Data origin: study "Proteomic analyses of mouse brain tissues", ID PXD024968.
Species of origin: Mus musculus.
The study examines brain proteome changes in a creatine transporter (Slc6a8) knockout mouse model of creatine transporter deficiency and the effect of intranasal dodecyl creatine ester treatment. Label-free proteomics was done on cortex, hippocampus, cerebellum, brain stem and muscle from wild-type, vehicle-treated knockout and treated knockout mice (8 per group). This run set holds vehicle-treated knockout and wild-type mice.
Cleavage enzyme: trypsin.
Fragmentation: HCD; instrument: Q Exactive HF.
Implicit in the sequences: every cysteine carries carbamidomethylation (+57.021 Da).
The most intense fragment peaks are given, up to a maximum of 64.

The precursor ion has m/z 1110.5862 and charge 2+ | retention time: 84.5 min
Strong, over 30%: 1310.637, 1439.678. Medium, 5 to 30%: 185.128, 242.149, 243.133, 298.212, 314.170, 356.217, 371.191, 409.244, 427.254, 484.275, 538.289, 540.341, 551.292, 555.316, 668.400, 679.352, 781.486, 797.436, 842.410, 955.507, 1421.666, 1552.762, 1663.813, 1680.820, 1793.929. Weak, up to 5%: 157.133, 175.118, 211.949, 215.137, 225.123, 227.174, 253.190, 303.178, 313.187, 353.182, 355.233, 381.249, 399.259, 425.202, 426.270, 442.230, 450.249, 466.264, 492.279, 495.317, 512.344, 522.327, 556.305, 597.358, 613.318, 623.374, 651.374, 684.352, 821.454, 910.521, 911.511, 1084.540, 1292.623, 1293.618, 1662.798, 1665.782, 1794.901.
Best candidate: ALLELQLEPEELYQTFQR
How sure: 50%
Competing matches: ALLELQLEPEEIYQTFQR - 50%
These differ only by I and L, which have the same mass.
Measured neutral mass: 2219.158 Da
Fragment assignments under the best match: 157.133 a2 | 175.118 y1 | 185.128 b2 | 215.137 int LE-CO | 225.123 int LE-H2O | 227.174 int LL | 242.149 int LQ | 243.133 int LE | 298.212 b3 | 303.178 y2 | 353.182 int ELQ-H2O | 355.233 int LQL | 356.217 int LLE | 371.191 int ELQ | 399.259 a4 | 409.244 b4-H2O | 427.254 b4 | 450.249 y3 | 484.275 int LELQ | 512.344 a5 | 522.327 b5-H2O | 540.341 b5 | 551.292 y4 | 651.374 b6-NH3 | 668.400 b6 | 679.352 y5 | 781.486 b7 | 842.410 y6 | 910.521 b8 | 955.507 y7 | 1084.540 y8 | 1292.623 y10-H2O | 1293.618 y10-NH3 | 1310.637 y10 | 1421.666 y11-H2O | 1439.678 y11 | 1552.762 y12 | 1662.798 y13-H2O | 1663.813 y13-NH3 | 1680.820 y13